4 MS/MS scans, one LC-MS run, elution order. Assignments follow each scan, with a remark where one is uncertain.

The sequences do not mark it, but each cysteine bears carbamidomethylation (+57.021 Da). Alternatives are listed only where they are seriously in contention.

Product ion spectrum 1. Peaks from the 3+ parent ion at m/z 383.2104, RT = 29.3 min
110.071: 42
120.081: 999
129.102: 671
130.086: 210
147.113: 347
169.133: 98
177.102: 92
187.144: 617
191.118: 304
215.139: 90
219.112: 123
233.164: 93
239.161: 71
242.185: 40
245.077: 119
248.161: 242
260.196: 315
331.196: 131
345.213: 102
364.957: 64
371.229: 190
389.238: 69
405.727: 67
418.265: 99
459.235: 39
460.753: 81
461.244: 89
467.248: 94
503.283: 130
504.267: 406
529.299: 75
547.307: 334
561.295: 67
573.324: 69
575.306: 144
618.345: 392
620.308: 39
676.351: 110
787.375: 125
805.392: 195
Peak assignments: 147.113 = y1 +K, 260.196 = y2 +L, 389.238 = y3 +E, 504.267 = y4 +D, 575.306 = y5 +A, 676.351 = y6 +T, 805.392 = y7 +E, 467.248 = y8²⁺ +K, 215.139 = b2 +TI, 573.324 = b5 +KET, 129.102 = y1-H2O, 130.086 = y1-NH3, 242.185 = y2-H2O, 371.229 = y3-H2O, 787.375 = y7-H2O, 187.144 = a2
Peptide candidates:
  TIKETADELK (confidence 99%)

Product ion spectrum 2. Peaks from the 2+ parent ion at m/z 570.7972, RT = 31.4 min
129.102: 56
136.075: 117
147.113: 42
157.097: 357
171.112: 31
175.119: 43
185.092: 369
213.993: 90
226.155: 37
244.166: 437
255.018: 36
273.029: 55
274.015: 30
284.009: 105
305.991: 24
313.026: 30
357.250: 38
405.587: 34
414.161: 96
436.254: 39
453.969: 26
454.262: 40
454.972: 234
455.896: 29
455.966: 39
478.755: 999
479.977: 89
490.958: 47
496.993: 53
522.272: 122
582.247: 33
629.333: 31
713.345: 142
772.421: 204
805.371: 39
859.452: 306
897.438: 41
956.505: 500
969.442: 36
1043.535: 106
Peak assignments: 147.113 = y1 +K, 244.166 = y2 +P, 357.250 = y3 +L, 772.421 = y8, 859.452 = y9 +S, 956.505 = y10 +P, 478.755 = y10²⁺, 1043.535 = y11 +S, 522.272 = y11²⁺, 185.092 = b2 +PS, 897.438 = b10, 129.102 = y1-H2O, 226.155 = y2-H2O, 157.097 = a2, 414.161 = int(PSGGD)
Peptide candidates:
  PSPSGGDSVLPK (confidence 99%)

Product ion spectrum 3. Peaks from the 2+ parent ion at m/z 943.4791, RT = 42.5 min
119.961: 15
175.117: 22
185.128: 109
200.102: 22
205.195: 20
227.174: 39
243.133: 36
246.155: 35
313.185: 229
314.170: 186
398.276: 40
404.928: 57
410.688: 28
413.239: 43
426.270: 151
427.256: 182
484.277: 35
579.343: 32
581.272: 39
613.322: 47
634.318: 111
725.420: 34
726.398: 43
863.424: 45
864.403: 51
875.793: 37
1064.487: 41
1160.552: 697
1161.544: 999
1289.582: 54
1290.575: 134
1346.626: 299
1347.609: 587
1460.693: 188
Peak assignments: 175.117 = y1 +R, 246.155 = y2 +A, 634.318 = y6, 864.403 = y8 +TQ(+0.98), 1064.487 = y10 +AE, 1161.544 = y11 +P, 581.272 = y11²⁺, 1290.575 = y12 +E, 1347.609 = y13 +G, 1460.693 = y14 +L, 185.128 = b2 +LA, 313.185 = b3 +Q, 426.270 = b4 +L, 725.420 = b7 +LGE, 579.343 = b6-NH3, 398.276 = a4, 200.102 = int(AQ), 227.174 = int(LL), 413.239 = int(LLGE)
Peptide candidates:
  LAQLLGEPAETQ(+0.98)GTTEAR (confidence 99%)

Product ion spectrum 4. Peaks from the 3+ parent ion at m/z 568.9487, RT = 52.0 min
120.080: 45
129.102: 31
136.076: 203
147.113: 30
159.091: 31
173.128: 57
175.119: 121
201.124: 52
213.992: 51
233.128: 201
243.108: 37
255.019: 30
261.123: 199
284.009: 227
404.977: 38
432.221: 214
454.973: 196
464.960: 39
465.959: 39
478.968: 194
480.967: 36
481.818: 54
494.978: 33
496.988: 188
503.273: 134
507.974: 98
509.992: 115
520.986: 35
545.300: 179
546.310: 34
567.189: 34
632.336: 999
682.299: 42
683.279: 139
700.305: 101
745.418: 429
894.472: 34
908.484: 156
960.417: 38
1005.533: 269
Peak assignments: 175.119 = y1 +R, 432.221 = y3 +QE, 545.300 = y4 +L, 632.336 = y5 +S, 745.418 = y6 +I, 908.484 = y7 +Y, 1005.533 = y8 +P, 503.273 = y8²⁺, 700.305 = b6, 960.417 = b8 +PY, 682.299 = b6-H2O, 683.279 = b6-NH3, 173.128 = int(IS-CO), 201.124 = int(IS), 233.128 = int(PY-CO), 243.108 = int(NQ), 261.123 = int(PY), 136.076 = Imm-Y, 159.091 = Imm-W
Peptide candidates:
  GN(+0.98)NQWVPYISLQER (confidence 45%)
  GNN(+0.98)QWVPYISLQER (confidence 35%)
  GNNQ(+0.98)WVPYISLQER (confidence 20%)
Too few site-determining ions to place the modification firmly.

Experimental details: The sample was taken from Homo sapiens. Enzyme: trypsin. Which fragmentation method? HCD.